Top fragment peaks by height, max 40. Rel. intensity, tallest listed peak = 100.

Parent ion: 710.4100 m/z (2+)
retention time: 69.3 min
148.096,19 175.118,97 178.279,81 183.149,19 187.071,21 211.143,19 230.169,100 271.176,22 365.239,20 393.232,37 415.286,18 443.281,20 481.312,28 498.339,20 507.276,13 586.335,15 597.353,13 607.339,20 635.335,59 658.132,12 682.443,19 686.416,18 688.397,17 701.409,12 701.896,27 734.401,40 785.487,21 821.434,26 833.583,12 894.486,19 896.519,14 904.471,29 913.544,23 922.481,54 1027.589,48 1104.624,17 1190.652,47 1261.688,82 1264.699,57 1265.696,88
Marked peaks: 175.118 [y1 +R], 498.339 [y4 +PLL], 686.416 [y6 +ST], 785.487 [y7 +V], 913.544 [y8 +Q], 1027.589 [y9 +N], 393.232 [b1 +(tmt)-Y], 507.276 [b2 +N], 635.335 [b3 +Q], 734.401 [b4 +V], 821.434 [b5 +S], 922.481 [b6 +T], 271.176 [y2-17], 481.312 [y4-17], 896.519 [y8-17], 904.471 [b6-18], 365.239 [a1], 607.339 [a3], 894.486 [a6], 701.409 [precursor-18^2], 701.896 [precursor-17^2], 183.149 [int(PL-28)], 211.143 [int(PL)], 230.169 [tag ion]
Peptide call: (tmt)-YNQVSTPLLR
How sure: very high
Competing matches: none found
Elemental formula: C61[13C]4H107N16[15N]O18; Calculated monoisotopic mass: 1418.8085 Da; Precursor mass error: -2.1 ppm; Matched intensity: 59%; Bond coverage: 7 of 9; Termini: one end was not made by the enzyme; Residues whose order the peaks leave open: P7-L9

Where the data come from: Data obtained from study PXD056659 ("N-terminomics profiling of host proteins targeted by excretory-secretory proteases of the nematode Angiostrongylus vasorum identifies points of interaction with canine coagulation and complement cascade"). Species in the dataset: Canis lupus familiaris and Angiostrongylus vasorum. The study asks which canine blood proteins are cleaved by excretory/secretory proteins (ESP, containing proteases) of the nematode Angiostrongylus vasorum. Plasma and serum from 5 healthy dogs were incubated with ESP or PBS. N-terminal peptides were enriched by TAILS with TMT10plex labelling, so each run holds all 10 samples of one material, injected in technical triplicate. Conditions of this sample: material: serum; health: healthy; tmt channels: Angiostrongylus vasorum ESP-treated and PBS control, 5 dogs each; extract: post-polymer N-terminal peptides (TAILS). The digestion used trypsin. How were the spectra acquired? On Orbitrap Fusion Lumos, using HCD.